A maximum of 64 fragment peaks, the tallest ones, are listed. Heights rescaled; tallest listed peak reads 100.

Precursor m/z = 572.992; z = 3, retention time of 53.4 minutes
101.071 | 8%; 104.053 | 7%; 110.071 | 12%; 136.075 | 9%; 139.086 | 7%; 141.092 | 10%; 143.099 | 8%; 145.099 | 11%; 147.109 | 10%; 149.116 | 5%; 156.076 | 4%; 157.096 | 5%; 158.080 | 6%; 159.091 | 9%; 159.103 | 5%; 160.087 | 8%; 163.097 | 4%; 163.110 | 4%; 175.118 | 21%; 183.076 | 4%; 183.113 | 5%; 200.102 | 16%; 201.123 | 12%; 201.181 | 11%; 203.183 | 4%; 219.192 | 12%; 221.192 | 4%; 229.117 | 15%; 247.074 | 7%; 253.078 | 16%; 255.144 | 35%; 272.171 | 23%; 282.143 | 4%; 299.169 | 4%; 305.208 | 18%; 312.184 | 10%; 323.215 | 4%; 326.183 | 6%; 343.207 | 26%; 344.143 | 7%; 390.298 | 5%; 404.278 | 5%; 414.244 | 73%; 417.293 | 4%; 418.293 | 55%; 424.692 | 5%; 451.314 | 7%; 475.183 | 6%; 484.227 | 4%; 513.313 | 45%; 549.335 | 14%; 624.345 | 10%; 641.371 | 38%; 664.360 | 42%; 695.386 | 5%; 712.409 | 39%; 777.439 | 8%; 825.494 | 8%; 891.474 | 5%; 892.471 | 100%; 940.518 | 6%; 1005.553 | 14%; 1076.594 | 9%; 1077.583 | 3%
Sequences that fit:
* (+304.21)-IMDLDIAQVAAPR (0.99)
PTMs: an iTRAQ 8-plex tag on the N-terminus | Matched intensity: 73% | Bonds covered: 12 of 12 | Precursor neutral mass: 1715.954 Da | Order not shown by the fragments: none
Ion assignments: 175.12 -> y1, 272.17 -> y2, 343.21 -> y3, 414.24 -> y4, 513.31 -> y5, 641.37 -> y6, 712.41 -> y7, 825.49 -> y8, 940.52 -> y9, 418.29 -> b1, 549.34 -> b2, 664.36 -> b3, 777.44 -> b4, 892.47 -> b5, 1005.55 -> b6, 1076.59 -> b7, 255.14 -> y2-NH3, 326.18 -> y3-NH3, 624.35 -> y6-NH3, 695.39 -> y7-NH3, 390.30 -> a1, 200.10 -> AQ internal, 201.12 -> DL-CO internal, 229.12 -> DL internal, 247.07 -> MD internal, 299.17 -> AQV internal, 344.14 -> DLD internal, 475.18 -> MDLD internal, 101.07 -> Q immonium, 104.05 -> M immonium

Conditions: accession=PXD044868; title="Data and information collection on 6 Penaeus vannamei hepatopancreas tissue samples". Sample from Penaeus vannamei. The digestion used trypsin. Instrument for these spectra: Q Exactive HF.